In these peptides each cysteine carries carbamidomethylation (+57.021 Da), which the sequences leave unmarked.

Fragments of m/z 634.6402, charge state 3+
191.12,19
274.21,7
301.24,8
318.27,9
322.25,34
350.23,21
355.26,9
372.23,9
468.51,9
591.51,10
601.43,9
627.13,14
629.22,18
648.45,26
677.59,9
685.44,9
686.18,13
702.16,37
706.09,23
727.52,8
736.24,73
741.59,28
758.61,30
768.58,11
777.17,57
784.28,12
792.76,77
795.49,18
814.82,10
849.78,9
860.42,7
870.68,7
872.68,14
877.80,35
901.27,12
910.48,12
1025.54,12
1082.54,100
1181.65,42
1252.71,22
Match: YWAAGTAVGDDFPFKEK
Certainty: 0.99
PTMs: none
Theoretical neutral mass: 1900.8996 Da
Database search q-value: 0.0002
Measured neutral mass: 1900.899 Da
Ion assignments:
648.45 y5
795.49 y6
910.48 y7
1025.54 y8
1082.54 y9
1181.65 y10
591.51 y10^2
1252.71 y11
627.13 y11^2
677.59 y12^2
706.09 y13^2
741.59 y14^2
777.17 y15^2
350.23 b2
322.25 a2

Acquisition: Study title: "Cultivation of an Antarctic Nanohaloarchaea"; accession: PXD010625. The sample: run type: fraction series; organism: Candidatus Nanohaloarchaeum antarcticus with Halorubrum lacusprofundi (enrichment co-culture); material: cells (whole cell protein extract); extract: SDS-PAGE gel slice, in-gel trypsin digest; fraction: gel slice 95-175 kDa. Proteolysis was carried out with trypsin. Acquisition was done on Orbitrap Fusion Lumos. Fragments were measured at unit resolution, so match them within 0.5 m/z.